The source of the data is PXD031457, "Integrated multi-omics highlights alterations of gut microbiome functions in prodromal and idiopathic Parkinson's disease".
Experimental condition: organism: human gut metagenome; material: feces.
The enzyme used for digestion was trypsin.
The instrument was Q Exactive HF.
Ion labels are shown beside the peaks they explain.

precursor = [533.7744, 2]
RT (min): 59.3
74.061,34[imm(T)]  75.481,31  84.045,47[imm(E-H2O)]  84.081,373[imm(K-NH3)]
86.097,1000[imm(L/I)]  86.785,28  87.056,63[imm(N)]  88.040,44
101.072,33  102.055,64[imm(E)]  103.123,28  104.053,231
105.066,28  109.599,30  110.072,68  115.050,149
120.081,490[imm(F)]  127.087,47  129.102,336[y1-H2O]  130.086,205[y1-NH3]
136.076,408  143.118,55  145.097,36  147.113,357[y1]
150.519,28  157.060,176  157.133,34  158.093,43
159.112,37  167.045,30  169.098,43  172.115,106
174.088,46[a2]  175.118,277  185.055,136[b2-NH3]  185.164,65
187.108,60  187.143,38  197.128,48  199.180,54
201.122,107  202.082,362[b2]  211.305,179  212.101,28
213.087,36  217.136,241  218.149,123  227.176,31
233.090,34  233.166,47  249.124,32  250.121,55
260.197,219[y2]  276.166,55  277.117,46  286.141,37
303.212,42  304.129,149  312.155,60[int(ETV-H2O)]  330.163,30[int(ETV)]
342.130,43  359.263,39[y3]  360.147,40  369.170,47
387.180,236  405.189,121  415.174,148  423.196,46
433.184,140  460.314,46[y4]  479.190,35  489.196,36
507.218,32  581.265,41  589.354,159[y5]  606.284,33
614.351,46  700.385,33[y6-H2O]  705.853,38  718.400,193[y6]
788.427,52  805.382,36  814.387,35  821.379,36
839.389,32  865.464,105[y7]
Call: SNFEETVLK (confidence 0.99)
Modifications: none
Molecular formula: C47H75N11O17
Theoretical neutral mass: 1065.5342 Da
Bond coverage: 7 of 8
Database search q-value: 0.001
Neutral mass: 1065.534 Da
Order not fixed by the main ion series: S1-N2